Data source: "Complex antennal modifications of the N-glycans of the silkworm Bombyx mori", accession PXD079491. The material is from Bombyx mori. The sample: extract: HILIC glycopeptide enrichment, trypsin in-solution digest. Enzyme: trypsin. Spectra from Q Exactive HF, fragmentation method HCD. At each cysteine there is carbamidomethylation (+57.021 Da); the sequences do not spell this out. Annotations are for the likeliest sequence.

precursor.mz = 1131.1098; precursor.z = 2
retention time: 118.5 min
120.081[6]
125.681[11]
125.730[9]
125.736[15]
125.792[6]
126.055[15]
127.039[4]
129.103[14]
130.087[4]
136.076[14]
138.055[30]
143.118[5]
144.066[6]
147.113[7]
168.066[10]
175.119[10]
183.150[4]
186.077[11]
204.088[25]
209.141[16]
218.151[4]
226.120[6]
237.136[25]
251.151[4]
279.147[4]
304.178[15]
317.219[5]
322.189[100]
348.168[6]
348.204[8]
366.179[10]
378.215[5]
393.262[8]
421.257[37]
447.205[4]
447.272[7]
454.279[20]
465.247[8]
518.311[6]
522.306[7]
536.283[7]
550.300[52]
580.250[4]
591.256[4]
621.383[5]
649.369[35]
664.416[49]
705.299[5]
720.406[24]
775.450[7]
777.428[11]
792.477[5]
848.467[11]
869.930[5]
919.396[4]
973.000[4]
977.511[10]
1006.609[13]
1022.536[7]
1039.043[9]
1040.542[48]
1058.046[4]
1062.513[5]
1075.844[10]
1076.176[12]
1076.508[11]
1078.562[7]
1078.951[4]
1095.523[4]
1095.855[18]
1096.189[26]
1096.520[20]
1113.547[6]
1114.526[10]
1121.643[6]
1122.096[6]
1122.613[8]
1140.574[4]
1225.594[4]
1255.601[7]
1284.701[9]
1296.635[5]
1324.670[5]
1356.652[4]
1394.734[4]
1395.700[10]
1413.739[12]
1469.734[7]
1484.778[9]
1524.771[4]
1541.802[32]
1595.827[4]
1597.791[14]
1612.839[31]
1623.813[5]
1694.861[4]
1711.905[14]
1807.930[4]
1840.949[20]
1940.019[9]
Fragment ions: 147.113 y1, 218.151 y2, 317.219 y3, 454.279 y4, 664.416 y6, 792.477 y7, 1006.609 y9, 1121.643 y10, 1284.701 y11, 1413.739 y12, 1484.778 y13, 1541.802 y14, 1612.839 y15, 1711.905 y16, 1840.949 y17, 1940.019 y18, 1039.043 y19²⁺, 322.189 b3, 421.257 b4, 550.300 b5, 649.369 b6, 720.406 b7, 777.428 b8, 848.467 b9, 977.511 b10, 1140.574 b11, 1255.601 b12, 1356.652 b13, 1469.734 b14, 1597.791 b15, 1807.930 b17, 973.000 b18²⁺, 1022.536 b19²⁺, 1058.046 b20²⁺, 129.103 y1-H2O, 130.087 y1-NH3, 775.450 y7-NH3, 1524.771 y14-NH3, 304.178 b3-H2O, 393.262 a4, 522.306 a5, 1122.096 parent-H2O²⁺, 209.141 internal-HV-CO, 226.120 internal-QP, 237.136 internal-HV, 251.151 internal-IH, 348.168 internal-HVE-H2O, 348.204 internal-PIH, 366.179 internal-HVE, 447.272 internal-PIHV, 465.247 internal-HVEV, 518.311 internal-PIHVA, 136.076 imm. Y
Putative IDs:
1) AIHVEVAGAEYDTLQPIHVAK (0.99)
Calculated monoisotopic mass: 2260.1852 Da
Bond coverage: 18 of 20
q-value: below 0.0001
Protein: Electron transfer flavoprotein subunit beta (692811, Q2F6A1)
Residues: 84-104